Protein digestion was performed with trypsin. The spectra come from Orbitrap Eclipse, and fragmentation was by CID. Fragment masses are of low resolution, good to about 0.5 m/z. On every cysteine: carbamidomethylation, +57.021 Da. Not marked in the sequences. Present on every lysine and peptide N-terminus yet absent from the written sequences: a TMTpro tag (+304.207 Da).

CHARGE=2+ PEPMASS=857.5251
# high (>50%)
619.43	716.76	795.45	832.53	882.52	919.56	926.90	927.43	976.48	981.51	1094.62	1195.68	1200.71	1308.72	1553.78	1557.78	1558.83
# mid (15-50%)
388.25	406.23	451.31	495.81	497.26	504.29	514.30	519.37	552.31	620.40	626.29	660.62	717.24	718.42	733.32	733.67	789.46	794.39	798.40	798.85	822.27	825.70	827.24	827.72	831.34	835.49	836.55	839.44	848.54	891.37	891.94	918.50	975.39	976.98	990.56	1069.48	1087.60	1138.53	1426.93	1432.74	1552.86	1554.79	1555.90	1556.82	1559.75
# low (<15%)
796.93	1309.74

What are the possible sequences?
TLTLVSPALPELR - 99%

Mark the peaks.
{"406.23": "b1", "497.26": "y4-NH3", "514.30": "y4", "519.37": "b2", "733.32": "b4", "795.45": "y7", "832.53": "b5", "848.54": "precursor-H2O 2+", "882.52": "y8", "919.56": "b6", "981.51": "y9", "1087.60": "b8", "1094.62": "y10", "1195.68": "y11", "1200.71": "b9", "1308.72": "y12", "1309.74": "y12 M+1", "1426.93": "b11"}

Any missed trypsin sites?
Zero missed sites.

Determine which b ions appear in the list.
b1, b2, b4, b5, b6, b8, b9 and b11.

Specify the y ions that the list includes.
y4, y7, y8, y9, y10, y11 and y12.

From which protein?
N-formylglutamate deformylase (KY5_5280, A0A291QFG4), residues 145 to 157.